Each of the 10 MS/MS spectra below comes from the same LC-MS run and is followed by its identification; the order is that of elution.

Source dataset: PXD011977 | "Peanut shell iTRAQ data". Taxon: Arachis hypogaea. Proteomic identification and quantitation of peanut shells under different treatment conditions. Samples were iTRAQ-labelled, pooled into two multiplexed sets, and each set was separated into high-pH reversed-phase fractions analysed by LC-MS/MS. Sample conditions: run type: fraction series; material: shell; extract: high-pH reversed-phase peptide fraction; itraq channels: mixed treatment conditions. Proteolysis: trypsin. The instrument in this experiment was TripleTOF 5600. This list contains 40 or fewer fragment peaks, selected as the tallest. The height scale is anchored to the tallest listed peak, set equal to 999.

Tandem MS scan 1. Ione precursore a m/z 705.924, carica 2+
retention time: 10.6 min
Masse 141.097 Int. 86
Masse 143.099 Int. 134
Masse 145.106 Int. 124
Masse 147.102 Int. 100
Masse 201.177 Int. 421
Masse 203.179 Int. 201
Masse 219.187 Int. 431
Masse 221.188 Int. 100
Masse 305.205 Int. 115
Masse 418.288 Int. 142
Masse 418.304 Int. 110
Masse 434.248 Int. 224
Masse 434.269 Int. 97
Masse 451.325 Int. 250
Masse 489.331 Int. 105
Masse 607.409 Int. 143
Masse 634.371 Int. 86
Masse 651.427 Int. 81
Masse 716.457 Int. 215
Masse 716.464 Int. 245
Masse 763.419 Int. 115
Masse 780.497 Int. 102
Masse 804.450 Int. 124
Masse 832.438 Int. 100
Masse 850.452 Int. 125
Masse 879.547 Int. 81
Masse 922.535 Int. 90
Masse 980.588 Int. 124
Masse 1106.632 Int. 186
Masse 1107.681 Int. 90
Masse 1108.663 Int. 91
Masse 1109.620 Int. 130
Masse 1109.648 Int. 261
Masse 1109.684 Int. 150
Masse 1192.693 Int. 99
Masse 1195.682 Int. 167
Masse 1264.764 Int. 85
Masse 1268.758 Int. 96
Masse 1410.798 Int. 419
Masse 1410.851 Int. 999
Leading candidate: [iTRAQ8plex]-LAAEDVGK[iTRAQ8plex] (90%)
Annotated peaks: 451.325 [y1]; 607.409 [y3]; 922.535 [y6]; 418.304 [b1]; 489.331 [b2]; 804.450 [b5]; 1410.851 [precursor]

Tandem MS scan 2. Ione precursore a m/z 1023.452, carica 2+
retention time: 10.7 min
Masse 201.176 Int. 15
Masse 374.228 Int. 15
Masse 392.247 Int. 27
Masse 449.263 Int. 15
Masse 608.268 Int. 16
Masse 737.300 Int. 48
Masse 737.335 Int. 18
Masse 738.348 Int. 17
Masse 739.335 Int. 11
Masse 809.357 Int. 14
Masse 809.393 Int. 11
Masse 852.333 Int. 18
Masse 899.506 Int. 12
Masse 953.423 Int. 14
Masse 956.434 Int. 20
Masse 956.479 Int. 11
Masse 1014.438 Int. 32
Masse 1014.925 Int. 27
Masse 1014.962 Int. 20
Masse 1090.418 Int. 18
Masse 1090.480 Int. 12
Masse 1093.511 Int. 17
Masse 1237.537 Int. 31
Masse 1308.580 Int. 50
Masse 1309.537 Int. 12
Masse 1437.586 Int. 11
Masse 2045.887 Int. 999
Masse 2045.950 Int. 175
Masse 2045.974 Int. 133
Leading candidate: [iTRAQ8plex]-SGC[Carbamidomethyl]EAFHTDELC[Carbamidomethyl]C[Carbamidomethyl]R (90%)
Annotated peaks: 608.268 [y4]; 737.300 [y5]; 852.333 [y6]; 1437.586 [y11]; 392.247 [b1]; 449.263 [b2]; 738.348 [b4]; 956.434 [b6]; 1093.511 [b7]; 1014.438 [precursor-H2O++]; 1014.925 [precursor-NH3++]; 2045.887 [precursor]

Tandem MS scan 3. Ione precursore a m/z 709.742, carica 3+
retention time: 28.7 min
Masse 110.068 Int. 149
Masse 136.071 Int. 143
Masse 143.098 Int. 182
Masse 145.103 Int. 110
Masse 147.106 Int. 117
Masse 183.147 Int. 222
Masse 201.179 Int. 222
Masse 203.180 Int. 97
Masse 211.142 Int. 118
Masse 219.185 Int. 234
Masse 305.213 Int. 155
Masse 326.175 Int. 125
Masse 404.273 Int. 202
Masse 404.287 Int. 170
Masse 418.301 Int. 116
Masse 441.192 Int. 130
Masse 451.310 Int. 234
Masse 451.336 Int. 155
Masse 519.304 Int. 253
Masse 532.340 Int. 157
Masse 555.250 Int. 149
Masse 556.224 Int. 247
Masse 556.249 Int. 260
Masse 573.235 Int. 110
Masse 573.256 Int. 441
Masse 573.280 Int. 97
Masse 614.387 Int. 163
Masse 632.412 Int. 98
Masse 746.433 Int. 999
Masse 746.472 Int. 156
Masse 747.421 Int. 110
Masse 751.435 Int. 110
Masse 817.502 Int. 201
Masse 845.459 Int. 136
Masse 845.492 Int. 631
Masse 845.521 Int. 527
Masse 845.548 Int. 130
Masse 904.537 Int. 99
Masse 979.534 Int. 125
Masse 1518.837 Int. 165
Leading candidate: [iTRAQ8plex]-IGGAQFTLNGIHYK[iTRAQ8plex] (90%)
Annotated peaks: 451.310 [y1]; 614.387 [y2]; 751.435 [y3]; 418.301 [b1]; 532.340 [b3]; 979.534 [b7]; 904.537 [y5-NH3]; 110.068 [imm(H)]; 305.213 [cleaved tag]

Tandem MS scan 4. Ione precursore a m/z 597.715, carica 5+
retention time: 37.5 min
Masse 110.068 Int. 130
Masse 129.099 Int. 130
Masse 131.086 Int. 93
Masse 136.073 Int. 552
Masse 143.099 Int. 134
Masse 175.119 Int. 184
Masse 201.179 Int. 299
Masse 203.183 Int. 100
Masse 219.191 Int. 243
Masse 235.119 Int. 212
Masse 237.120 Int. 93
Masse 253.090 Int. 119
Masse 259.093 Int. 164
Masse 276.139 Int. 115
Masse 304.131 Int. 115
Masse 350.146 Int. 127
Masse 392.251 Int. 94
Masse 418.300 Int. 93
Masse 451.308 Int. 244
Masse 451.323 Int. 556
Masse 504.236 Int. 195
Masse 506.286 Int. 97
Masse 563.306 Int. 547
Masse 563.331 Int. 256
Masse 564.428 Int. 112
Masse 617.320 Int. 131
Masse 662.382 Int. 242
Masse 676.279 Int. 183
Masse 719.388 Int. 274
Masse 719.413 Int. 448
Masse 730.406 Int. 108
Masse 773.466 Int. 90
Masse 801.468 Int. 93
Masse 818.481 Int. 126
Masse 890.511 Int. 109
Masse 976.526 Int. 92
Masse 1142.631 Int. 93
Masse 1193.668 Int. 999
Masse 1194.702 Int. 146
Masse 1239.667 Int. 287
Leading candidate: [iTRAQ8plex]-SGGGVGVGTYLSGFAMPHDGPGDLK[iTRAQ8plex] (90%)
Annotated peaks: 451.323 [y1]; 890.511 [y6]; 1142.631 [y8]; 1239.667 [y9]; 392.251 [b1]; 506.286 [b3]; 563.306 [b4]; 662.382 [b5]; 719.388 [b6]; 818.481 [b7]; 976.526 [b9]; 719.413 [y4-NH3]; 235.119 [internal PH]; 350.146 [internal PHD]; 110.068 [imm(H)]; 136.073 [imm(Y)]

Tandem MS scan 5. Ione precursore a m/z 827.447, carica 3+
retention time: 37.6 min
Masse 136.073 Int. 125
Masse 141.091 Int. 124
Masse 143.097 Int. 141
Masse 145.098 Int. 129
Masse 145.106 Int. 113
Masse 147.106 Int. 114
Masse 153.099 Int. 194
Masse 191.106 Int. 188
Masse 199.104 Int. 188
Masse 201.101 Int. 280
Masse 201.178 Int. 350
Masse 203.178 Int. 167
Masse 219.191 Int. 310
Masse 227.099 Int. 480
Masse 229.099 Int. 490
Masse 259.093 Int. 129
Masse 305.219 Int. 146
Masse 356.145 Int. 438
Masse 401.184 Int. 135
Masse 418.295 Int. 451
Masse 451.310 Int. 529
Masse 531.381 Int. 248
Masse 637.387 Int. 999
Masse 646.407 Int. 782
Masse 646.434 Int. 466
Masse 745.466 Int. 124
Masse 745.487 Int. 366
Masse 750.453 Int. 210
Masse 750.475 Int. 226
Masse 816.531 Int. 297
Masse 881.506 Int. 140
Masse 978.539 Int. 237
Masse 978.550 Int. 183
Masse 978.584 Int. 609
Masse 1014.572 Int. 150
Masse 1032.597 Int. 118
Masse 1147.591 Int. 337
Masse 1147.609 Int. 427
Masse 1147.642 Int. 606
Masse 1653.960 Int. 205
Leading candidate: [iTRAQ8plex]-LLDVASEDPEEPMIGEK[iTRAQ8plex] (99%)
Annotated peaks: 451.310 [y1]; 637.387 [y3]; 750.475 [y4]; 881.506 [y5]; 978.550 [y6]; 418.295 [b1]; 531.381 [b2]; 646.407 [b3]; 745.466 [b4]; 1032.597 [b7]; 1147.609 [b8]; 1014.572 [b7-H2O]; 356.145 [internal PEE]

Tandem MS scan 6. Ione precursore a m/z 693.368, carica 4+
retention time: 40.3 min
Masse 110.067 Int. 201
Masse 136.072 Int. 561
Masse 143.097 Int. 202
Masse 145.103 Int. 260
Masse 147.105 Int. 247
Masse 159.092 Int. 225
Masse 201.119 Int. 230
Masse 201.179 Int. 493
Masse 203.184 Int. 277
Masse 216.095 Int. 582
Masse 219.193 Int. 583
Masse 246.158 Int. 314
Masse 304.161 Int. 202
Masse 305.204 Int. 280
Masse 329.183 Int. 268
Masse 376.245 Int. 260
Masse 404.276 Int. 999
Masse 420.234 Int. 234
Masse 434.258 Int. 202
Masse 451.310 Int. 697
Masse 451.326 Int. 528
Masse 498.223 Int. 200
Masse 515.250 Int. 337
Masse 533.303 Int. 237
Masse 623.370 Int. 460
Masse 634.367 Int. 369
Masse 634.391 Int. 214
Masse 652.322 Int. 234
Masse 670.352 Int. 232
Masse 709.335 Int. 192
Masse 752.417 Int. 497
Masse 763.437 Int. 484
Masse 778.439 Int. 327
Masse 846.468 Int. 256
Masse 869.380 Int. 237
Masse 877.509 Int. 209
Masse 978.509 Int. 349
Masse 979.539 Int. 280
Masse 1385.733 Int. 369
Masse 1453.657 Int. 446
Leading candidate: [iTRAQ8plex]-VPGYGVITNIINGGLEC[Carbamidomethyl]GHGPDAR (90%)
Annotated peaks: 246.158 [y2]; 515.250 [y5]; 652.322 [y6]; 709.335 [y7]; 869.380 [y8]; 404.276 [b1]; 778.439 [b5]; 877.509 [b6]; 498.223 [y5-NH3]; 329.183 [internal ITN]

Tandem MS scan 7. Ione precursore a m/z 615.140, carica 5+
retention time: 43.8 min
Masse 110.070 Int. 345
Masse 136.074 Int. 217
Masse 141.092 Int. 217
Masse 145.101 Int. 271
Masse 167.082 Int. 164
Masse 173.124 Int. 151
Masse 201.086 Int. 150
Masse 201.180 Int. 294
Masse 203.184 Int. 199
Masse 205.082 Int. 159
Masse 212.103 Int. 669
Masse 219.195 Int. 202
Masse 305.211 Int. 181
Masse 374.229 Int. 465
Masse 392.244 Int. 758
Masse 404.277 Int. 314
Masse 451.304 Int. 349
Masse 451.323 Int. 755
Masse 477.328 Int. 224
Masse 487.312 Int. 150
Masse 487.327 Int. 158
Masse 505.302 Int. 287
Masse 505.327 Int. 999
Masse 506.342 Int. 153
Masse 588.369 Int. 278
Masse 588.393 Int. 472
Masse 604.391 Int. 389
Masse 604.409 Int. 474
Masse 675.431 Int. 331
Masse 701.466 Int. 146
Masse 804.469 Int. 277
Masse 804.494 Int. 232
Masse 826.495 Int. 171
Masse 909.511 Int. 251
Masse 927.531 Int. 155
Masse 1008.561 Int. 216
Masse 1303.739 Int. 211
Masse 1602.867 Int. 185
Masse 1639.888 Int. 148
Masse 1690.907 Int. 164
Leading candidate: [iTRAQ8plex]-SIVAEFGTPNISTEQLSEYIHK[iTRAQ8plex] (90%)
Annotated peaks: 451.323 [y1]; 588.369 [y2]; 701.466 [y3]; 392.244 [b1]; 505.327 [b2]; 604.391 [b3]; 675.431 [b4]; 804.469 [b5]; 1008.561 [b7]; 1303.739 [y8-H2O]; 487.312 [b2-H2O]; 477.328 [a2]; 201.086 [internal AE]; 212.103 [internal PN]; 110.070 [imm(H)]; 136.074 [imm(Y)]; 305.211 [cleaved tag]

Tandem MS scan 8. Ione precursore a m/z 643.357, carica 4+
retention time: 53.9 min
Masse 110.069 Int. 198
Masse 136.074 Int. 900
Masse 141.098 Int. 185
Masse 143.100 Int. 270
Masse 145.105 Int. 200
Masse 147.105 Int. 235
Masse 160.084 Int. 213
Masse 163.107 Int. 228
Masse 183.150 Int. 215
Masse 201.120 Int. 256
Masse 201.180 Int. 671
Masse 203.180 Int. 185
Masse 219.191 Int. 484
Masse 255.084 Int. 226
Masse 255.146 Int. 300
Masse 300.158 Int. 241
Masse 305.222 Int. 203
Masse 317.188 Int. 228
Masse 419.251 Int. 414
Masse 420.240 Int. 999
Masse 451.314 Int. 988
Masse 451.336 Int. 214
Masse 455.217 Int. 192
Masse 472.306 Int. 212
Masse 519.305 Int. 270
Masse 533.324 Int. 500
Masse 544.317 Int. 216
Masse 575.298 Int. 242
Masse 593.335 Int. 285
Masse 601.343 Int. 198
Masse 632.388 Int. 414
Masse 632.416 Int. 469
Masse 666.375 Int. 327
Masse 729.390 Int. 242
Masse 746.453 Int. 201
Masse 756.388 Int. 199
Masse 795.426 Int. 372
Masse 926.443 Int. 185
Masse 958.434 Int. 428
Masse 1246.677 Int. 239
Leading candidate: [iTRAQ8plex]-GGSSYSDLDALIVELASHK[iTRAQ8plex] (90%)
Annotated peaks: 451.314 [y1]; 746.453 [y4]; 544.317 [y7++]; 419.251 [b2]; 756.388 [b5]; 958.434 [b7]; 575.298 [b4-H2O]; 110.069 [imm(H)]; 136.074 [imm(Y)]

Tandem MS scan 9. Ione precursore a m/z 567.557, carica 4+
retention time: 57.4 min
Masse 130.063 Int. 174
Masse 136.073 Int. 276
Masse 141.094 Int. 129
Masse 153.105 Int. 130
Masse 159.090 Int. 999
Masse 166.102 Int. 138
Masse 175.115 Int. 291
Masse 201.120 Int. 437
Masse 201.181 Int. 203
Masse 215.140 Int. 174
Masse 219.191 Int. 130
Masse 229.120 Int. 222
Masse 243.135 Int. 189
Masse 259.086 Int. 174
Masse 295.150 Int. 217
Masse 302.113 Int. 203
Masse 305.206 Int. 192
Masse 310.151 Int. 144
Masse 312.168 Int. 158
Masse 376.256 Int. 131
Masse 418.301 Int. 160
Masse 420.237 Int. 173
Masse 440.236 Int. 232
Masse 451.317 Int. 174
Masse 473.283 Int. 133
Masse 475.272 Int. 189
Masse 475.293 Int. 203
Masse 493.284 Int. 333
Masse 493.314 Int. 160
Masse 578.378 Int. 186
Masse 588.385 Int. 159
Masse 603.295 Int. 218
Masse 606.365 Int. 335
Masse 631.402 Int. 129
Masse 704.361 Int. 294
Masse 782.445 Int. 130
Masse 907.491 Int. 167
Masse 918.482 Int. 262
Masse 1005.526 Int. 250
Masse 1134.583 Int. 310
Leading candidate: [iTRAQ8plex]-TSLWDLLESTLTYQHR (99%)
Annotated peaks: 440.236 [y3]; 603.295 [y4]; 704.361 [y5]; 918.482 [y7]; 1005.526 [y8]; 493.284 [b2]; 606.365 [b3]; 907.491 [b5]; 295.150 [y2-NH3]; 475.272 [b2-H2O]; 578.378 [a3]; 215.140 [internal TL]; 229.120 [internal DL]; 243.135 [internal LE]; 302.113 [internal WD]; 136.073 [imm(Y)]; 159.090 [imm(W)]

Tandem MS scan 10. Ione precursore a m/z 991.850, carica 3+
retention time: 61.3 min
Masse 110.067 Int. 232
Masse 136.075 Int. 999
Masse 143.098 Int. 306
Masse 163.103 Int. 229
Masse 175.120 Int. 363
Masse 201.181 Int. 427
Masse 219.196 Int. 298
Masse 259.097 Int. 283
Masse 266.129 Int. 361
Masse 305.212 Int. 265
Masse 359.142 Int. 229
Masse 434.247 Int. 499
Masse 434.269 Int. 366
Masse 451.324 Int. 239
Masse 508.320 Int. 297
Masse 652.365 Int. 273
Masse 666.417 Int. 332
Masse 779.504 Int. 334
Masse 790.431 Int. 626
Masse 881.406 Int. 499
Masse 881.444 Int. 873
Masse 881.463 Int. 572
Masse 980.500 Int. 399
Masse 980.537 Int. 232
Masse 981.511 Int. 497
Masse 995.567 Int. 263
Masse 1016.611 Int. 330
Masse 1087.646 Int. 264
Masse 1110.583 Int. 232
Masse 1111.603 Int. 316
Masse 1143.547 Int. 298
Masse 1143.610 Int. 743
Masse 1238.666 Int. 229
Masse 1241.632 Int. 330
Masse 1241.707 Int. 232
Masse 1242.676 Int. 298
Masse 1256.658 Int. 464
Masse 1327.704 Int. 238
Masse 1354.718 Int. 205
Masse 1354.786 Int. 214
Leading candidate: [iTRAQ8plex]-EAFNDVYIAYELMDTDLHQIIR (99%)
Annotated peaks: 175.120 [y1]; 666.417 [y5]; 779.504 [y6]; 995.567 [y8]; 1110.583 [y9]; 1241.632 [y10]; 1354.718 [y11]; 434.247 [b1]; 652.365 [b3]; 881.444 [b5]; 980.500 [b6]; 1143.547 [b7]; 1256.658 [b8]; 1327.704 [b9]; 136.075 [imm(Y)]; 305.212 [cleaved tag]